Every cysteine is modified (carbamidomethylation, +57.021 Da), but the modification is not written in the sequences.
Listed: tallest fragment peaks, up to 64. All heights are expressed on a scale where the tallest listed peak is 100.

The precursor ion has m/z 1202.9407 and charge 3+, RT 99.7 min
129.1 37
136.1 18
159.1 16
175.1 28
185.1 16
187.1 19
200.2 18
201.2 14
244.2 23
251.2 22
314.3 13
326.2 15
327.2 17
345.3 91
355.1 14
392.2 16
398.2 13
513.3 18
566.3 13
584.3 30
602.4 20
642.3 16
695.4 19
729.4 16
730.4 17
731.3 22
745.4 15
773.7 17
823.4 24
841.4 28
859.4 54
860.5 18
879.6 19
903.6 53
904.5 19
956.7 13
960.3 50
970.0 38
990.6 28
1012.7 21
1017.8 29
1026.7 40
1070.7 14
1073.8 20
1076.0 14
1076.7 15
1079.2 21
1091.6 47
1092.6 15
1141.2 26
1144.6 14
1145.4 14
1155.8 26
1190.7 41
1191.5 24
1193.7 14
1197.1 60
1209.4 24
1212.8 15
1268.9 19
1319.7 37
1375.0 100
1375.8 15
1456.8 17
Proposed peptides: {"GEGEGTAKEPDLIYIDLHLVHEVTSPQAFDGLR": "99%"}
Modifications: none
Mass error: +0.0 ppm
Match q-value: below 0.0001
Taxon: Mycolicibacterium smegmatis
Residues whose order the peaks leave open: G1-E2, G5-A7, P10-D11, Y14-D16, L17-H18, S25-D30, G31-L32
Peak assignments: 175.1 -> y1, 345.3 -> y3, 990.6 -> y9, 1091.6 -> y10, 1190.7 -> y11, 1319.7 -> y12, 1456.8 -> y13, 960.3 -> y17 2+, 1155.8 -> y20 2+, 1268.9 -> y22 2+, 1375.0 -> y24 2+, 1079.2 -> y29 3+, 1141.2 -> y31 3+, 187.1 -> b2, 244.2 -> b3, 602.4 -> b7, 730.4 -> b8, 859.4 -> b9, 970.0 -> b18 2+, 1026.7 -> b19 2+, 1076.0 -> b20 2+, 1144.6 -> b21 2+, 1209.4 -> b22 2+, 355.1 -> b4-H2O, 513.3 -> b6-H2O, 584.3 -> b7-H2O, 841.4 -> b9-H2O, 159.1 -> a2, 903.6 -> y8 or y16 2+, 1017.8 -> y18 2+ or b19-H2O 2+, 1197.1 -> prec-H2O 3+, 136.1 -> imm Y, 860.5 -> b9 iso1, 1092.6 -> y10 iso1, 1191.5 -> y11 iso1

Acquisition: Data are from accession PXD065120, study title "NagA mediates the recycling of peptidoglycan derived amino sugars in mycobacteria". Taxonomy: Mycolicibacterium smegmatis. Sample conditions: material: whole cells; medium: Middlebrook 7H9; time: mid-exponential phase (OD600 0.8); genotype: wild type. The protease here was trypsin. The mass spectrometer used for acquisition was Orbitrap Fusion. Fragment m/z values are accurate only to about 0.5.